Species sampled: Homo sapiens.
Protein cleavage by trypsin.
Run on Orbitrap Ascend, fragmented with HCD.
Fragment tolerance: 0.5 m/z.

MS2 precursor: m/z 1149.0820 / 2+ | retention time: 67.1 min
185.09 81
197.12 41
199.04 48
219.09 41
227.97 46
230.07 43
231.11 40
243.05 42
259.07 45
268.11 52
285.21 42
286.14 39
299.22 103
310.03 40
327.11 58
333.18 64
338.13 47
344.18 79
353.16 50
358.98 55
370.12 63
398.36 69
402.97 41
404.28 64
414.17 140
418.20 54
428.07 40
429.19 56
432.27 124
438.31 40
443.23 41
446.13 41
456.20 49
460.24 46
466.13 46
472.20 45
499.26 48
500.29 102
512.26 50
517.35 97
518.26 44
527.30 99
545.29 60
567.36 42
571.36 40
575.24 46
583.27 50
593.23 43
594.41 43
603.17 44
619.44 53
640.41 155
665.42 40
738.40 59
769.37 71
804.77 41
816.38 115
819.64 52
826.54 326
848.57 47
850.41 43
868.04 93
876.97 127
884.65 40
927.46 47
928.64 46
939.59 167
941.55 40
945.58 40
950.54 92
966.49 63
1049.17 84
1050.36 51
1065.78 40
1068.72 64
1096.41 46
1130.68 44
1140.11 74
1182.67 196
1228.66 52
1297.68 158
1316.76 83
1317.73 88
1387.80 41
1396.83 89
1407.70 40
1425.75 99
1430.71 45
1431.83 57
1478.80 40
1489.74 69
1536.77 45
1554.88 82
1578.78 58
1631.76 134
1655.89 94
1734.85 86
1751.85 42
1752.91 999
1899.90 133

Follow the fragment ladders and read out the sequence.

From precursor m/z 1149.0820 and charge 2+, the neutral mass comes to 2296.149 Da.

Series: y; read from: C-terminus; start: water plus a proton (19.018):
y? 185.09: +166.07 = a stretch of undetermined residues
y? 414.17: +229.08 = possibly D + N, or K/Q + T (order not shown)
y? 640.41: +226.24 = possibly E + P, or L/I + L/I (order not shown)
y? 769.37: +128.96 = E
y? 826.54: +57.17 = G
y? 939.59: +113.05 = L/I
y? 1068.72: +129.13 = E
y? 1182.67: +113.95 = N
y? 1297.68: +115.01 = D
y? 1425.75: +128.07 = K/Q
y? 1554.88: +129.13 = E
y? 1655.89: +101.01 = T
y? 1752.91: +97.02 = P
y? 1899.90: +146.99 = F
Mass difference, last y ion to MH+: 397.26 = a stretch of undetermined residues

b series | from N-terminus | start H+ (1.007):
b? 327.11: +326.10 = a gap consistent with Y + Y
b? 398.36: +71.25 = A
b? 545.29: +146.93 = F

These singly charged ions give only part of the sequence: [326.10 Da]AFPTE(K/Q)DNELGE[226.24 Da][229.08 Da][166.07 Da]. Read L as L or I.

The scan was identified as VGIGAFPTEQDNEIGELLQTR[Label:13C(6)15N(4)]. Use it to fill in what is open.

- VGIG: calculated 326.195, observed 326.10
- LL: calculated 226.168, observed 226.24
- QT: calculated 229.106, observed 229.08
- R[Label:13C(6)15N(4)]: calculated 166.109, observed 166.07
The peptide's calculated mass is 2296.157 Da.

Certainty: 99%
Fragment assignments:
* 185.09 = y1
* 268.11 = y2-H2O
* 299.22 = a4
* 327.11 = b4
* 398.36 = b5
* 414.17 = y3
* 517.35 = a6
* 527.30 = y4 or b6-H2O
* 545.29 = b6
* 640.41 = y5
* 769.37 = y6
* 826.54 = y7
* 868.04 = y15-H2O^2
* 876.97 = y15^2
* 939.59 = y8
* 950.54 = y16^2
* 1068.72 = y9
* 1140.11 = p-H2O^2
* 1182.67 = y10
* 1297.68 = y11
* 1407.70 = y12-H2O
* 1425.75 = y12
* 1536.77 = y13-H2O
* 1554.88 = y13
* 1655.89 = y14
* 1734.85 = y15-H2O
* 1752.91 = y15
* 1899.90 = y16